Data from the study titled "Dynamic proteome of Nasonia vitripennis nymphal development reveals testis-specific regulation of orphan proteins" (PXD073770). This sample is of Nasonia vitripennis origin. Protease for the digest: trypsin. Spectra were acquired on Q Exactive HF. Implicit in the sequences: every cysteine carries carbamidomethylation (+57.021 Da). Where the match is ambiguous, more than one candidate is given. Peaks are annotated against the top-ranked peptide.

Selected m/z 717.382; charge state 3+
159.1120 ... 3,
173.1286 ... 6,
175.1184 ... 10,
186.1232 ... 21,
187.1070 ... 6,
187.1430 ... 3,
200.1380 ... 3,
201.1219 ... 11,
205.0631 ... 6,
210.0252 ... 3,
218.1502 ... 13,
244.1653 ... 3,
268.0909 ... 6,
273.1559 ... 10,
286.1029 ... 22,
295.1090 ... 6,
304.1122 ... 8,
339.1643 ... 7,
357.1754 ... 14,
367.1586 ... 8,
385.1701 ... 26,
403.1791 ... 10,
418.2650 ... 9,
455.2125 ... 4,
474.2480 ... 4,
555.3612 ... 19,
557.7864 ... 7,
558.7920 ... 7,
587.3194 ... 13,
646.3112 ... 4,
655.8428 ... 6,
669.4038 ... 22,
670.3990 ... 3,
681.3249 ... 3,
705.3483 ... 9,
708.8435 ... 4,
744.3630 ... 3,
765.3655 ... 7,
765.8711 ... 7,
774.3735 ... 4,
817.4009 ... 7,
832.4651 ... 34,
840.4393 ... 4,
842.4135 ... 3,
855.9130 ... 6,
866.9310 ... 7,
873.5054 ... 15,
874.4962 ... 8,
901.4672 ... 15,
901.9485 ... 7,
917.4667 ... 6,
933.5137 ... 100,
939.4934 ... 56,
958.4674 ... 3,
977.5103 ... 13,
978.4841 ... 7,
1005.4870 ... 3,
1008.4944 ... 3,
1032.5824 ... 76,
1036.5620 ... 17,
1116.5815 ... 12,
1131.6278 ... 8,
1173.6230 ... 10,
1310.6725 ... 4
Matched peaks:
y2: 218.1502
y4: 418.2650
y9: 873.5054
y10: 1036.5620
y11: 1173.6230
y11^2+: 587.3194
y12: 1310.6725
y12^2+: 655.8428
y17^2+: 939.4934
b3: 273.1559
b8: 840.4393
b9: 977.5103
b10^2+: 557.7864
b15^2+: 817.4009
b16^2+: 866.9310
y2-18: 200.1380
y2-17: 201.1219
b17-17^2+: 901.9485
b18-17^2+: 958.4674
internal-GIDA: 357.1754
internal-PDEL: 455.2125
Best match: SGKPDELLHHYGIDAVSIAK [fairly high]
Theoretical neutral mass: 2149.1168 Da
Intensity explained: 30%
Bond coverage: 8 of 19
Neutral mass: 2149.124 Da
Stretches of unproven order: S1-K3, P4-L8, G12-A15, S17-I18, A19-K20